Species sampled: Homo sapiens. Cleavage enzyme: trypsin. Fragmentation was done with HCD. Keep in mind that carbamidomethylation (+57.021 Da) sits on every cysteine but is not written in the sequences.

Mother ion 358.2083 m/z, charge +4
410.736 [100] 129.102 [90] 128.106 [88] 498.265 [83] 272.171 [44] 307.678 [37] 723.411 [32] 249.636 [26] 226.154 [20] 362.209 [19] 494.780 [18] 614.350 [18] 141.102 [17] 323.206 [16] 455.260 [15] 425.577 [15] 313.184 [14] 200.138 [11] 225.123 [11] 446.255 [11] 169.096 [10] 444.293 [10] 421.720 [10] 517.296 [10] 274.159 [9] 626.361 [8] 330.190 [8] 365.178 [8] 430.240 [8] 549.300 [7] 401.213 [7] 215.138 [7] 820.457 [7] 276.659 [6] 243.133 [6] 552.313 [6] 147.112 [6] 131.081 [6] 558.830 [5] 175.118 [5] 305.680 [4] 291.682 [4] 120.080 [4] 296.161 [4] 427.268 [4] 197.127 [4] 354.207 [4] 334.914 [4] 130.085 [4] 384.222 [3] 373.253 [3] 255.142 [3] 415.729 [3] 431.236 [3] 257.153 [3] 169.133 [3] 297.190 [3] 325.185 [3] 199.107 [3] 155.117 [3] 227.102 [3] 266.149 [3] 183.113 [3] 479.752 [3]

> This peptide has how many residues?
Peptide length = 13 residues.

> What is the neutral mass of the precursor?
A neutral mass of 1428.804 Da follows from (m/z − 1.00728) × 4.

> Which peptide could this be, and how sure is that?
(ac)-LSAKPAPPKPEPR (prob. 0.99)

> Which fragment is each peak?
175.118 (y1); 272.171 (y2); 401.213 (y3); 498.265 (y4); 249.636 (y4²⁺); 626.361 (y5); 723.411 (y6); 362.209 (y6²⁺); 820.457 (y7); 410.736 (y7²⁺); 274.159 (y7³⁺); 446.255 (y8²⁺); 494.780 (y9²⁺); 330.190 (y9³⁺); 558.830 (y10²⁺); 425.577 (y12³⁺); 243.133 (b2); 305.680 (b6²⁺); 354.207 (b7²⁺); 255.142 (y2-NH3); 225.123 (b2-H2O); 296.161 (b3-H2O); 128.106 (a1); 215.138 (a2); 141.102 (internal-PA-CO); 169.096 (internal-PA); 199.107 (internal-PE-CO); 200.138 (internal-AK); 226.154 (internal-KP); 227.102 (internal-PE); 266.149 (internal-PAP); 297.190 (internal-AKP); 323.206 (internal-PPK); 384.222 (internal-SAKP); 549.300 (internal-PPKPE)

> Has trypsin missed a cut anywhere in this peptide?
Missed cleavages: none.

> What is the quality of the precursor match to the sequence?
Calculated m/z: 358.2095; error: -3.4 ppm.